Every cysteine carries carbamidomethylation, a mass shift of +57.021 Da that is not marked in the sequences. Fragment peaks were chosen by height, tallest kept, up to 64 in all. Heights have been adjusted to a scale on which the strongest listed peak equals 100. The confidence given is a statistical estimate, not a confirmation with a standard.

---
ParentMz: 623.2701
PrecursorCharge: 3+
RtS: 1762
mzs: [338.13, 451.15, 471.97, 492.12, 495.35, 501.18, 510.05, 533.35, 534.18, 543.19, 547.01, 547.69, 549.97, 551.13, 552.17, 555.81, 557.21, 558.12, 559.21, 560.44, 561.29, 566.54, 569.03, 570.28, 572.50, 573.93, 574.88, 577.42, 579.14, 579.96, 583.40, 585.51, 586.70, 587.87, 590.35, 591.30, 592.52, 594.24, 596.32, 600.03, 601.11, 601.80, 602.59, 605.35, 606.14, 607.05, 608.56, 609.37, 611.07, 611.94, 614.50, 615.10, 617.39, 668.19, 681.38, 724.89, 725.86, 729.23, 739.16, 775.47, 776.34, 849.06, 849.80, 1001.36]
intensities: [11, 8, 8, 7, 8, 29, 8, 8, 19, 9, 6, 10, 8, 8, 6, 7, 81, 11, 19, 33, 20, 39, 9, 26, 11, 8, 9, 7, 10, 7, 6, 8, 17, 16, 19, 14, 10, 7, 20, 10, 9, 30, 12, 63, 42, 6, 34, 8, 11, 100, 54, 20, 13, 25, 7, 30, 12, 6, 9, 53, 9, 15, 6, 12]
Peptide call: GNM[Oxidation]TSEM[Oxidation]DGAIAYGHPGK, 90%
PTMs: oxidation on M3 and oxidation on M7; Calculated monoisotopic mass: 1866.7876 Da; Explained intensity: 17%; From protein: 2,7-anhydro-N-acetylneuraminate hydratase (nanY, P39353); Residues: 284-301; Species: Escherichia coli; Neutral mass: 1866.788 Da; Order not fixed by the main ion series: G1-N2, E6-M7, D8-I11, A12-Y13, G14-K18
Annotated peaks: 495.35: y_5 | 543.19: y_11^2 | 566.54: y_16^3 | 570.28: b_11^2 | 681.38: y_13^2 | 724.89: y_14^2 | 729.23: y_7 | 775.47: y_15^2 | 849.06: y_16^2

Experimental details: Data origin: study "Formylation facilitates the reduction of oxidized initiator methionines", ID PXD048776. Sample from Escherichia coli. Sample details: method: C18 nanoLC, Orbitrap Fusion Lumos, positive mode, DDA CID. Peptides were produced with trypsin as the protease. MS2 fragmentation method: CID. Low-resolution MS/MS; allow 0.5 m/z on fragment masses.